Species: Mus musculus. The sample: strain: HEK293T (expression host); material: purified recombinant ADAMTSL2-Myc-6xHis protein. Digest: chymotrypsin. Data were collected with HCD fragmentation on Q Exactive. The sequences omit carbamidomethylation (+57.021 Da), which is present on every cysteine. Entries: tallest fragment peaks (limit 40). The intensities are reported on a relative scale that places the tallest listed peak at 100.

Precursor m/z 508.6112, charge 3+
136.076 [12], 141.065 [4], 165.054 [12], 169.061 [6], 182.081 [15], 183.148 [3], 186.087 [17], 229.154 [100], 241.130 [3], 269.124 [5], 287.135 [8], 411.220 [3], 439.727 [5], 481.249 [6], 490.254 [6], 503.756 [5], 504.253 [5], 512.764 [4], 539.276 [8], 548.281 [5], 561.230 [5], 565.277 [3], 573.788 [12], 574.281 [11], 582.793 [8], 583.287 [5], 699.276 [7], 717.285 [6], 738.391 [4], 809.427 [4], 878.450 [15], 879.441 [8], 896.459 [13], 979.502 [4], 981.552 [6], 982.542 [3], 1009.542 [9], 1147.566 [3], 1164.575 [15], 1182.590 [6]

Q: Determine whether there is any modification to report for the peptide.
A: No, there is none to report.

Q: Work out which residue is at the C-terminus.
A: Leucine or isoleucine, symbol L/I.

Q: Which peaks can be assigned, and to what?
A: y2 +PL (229.154), b2 +AN (186.087), b3 +T (287.135), b8 (896.459), b9²⁺ +Q (512.764), b10²⁺ +A (548.281), b11 +S (1182.590), b2-NH3 (169.061), b3-H2O (269.124), b8-H2O (878.450), b8-H2O²⁺ (439.727), b9-H2O²⁺ (503.756), b9-NH3²⁺ (504.253), b10-H2O²⁺ (539.276), b11-H2O (1164.575), b11-H2O²⁺ (582.793), b11-NH3²⁺ (583.287), internal PDRLQQ (738.391)

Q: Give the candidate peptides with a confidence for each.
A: ANTPDRLQQASLPL
Certainty: 0.99

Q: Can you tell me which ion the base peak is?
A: What appears at m/z 229.154 is y2, namely the last 2 residues (PL), charge 1+.

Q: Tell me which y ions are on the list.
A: y2.